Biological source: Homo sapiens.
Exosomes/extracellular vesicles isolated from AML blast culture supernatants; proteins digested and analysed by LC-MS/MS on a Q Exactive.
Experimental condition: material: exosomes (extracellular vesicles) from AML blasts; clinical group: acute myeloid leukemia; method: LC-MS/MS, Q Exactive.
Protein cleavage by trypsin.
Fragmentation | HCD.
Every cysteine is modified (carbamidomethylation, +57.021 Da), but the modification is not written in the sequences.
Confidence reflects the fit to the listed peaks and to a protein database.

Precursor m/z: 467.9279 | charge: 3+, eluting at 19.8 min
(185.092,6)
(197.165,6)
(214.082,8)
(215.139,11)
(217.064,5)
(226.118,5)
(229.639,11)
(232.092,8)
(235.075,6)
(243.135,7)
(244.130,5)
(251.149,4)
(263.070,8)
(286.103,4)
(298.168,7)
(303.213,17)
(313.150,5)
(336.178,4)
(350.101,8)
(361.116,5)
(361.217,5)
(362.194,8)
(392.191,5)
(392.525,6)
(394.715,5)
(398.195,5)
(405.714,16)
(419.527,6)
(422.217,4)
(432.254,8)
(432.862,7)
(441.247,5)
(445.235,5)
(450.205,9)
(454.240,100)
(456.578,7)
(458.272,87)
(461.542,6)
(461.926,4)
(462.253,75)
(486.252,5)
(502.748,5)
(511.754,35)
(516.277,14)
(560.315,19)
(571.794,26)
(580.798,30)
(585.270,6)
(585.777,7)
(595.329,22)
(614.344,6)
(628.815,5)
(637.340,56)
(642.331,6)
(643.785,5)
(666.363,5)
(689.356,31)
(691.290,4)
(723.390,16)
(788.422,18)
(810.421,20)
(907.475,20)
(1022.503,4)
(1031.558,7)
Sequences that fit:
  KLEDKVEQEKR	0.99
Mods: none; Chemical formula: C59H104N18O21; Monoisotopic mass: 1400.7623 Da; Mass error: -0.3 ppm; Explained intensity: 37%; Cleavages seen: 9 of 10; Protein: GTPase IMAP family member 4 (GIMAP4, Q9NUV9); Location: 265-275; Species: Homo sapiens; Order not shown by the fragments: K10-R11
Peaks accounted for:
mz,ion
303.21,y2
336.18,y5-H2O(2+)
394.72,y6(2+)
432.25,y3
461.93,precursor-H2O(3+)
462.25,precursor-NH3(3+)
486.25,b4
516.28,y8(2+)
560.32,y4
571.79,y9-H2O(2+)
580.80,y9(2+)
614.34,b5
637.34,y10(2+)
689.36,y5
788.42,y6
1031.56,y8